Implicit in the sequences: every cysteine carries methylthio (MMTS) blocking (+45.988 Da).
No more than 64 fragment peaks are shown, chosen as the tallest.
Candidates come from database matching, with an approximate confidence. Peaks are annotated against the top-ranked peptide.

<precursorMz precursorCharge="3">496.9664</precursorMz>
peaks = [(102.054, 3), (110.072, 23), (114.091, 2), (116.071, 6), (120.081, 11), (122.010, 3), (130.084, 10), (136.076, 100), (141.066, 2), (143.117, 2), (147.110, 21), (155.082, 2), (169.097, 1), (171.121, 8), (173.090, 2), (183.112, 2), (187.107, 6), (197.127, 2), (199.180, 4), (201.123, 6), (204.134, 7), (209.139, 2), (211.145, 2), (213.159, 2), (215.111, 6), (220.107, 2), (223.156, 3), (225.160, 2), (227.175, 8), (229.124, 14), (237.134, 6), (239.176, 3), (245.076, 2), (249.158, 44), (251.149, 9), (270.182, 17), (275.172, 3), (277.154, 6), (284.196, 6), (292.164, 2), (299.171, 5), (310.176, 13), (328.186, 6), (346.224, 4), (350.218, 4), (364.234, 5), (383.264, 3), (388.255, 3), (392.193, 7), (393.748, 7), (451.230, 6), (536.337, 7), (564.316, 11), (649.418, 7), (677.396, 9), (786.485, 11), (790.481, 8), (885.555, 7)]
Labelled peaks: {"310.176": "y2", "536.337": "y4", "649.418": "y5", "786.485": "y6", "393.748": "y6 2+", "885.555": "y7", "277.154": "b2", "130.084": "y1-NH3", "292.164": "y2-H2O", "249.158": "a2", "199.180": "int. LL-CO", "209.139": "int. VH-CO", "223.156": "int. HL-CO", "227.175": "int. LL", "237.134": "int. VH", "251.149": "int. HL", "328.186": "int. LDV", "350.218": "int. VHL", "364.234": "int. HLL", "451.230": "int. DVVH", "110.072": "imm H", "136.076": "imm Y"}
Top hit: LYLDVVHLLLYK
How sure: confident, 99%
PTMs: none
Molecular formula: C74H117N15O17
Precursor error: +1.5 ppm
Neutral mass: 1487.877 Da

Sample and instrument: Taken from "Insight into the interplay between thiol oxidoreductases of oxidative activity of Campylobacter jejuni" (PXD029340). The sample was obtained from Campylobacter jejuni subsp. jejuni 81116. Recorded for this sample: strain: 81116; genome: CP000814; material: cells; extract: periplasmic proteins (osmotic shock, TCA precipitation); medium: BHI with 5% fetal bovine serum; time: 16-18 h; setting: microaerobic, 37 °C. Peptides were produced with trypsin as the protease. Tandem mass spectra were obtained on Q Exactive.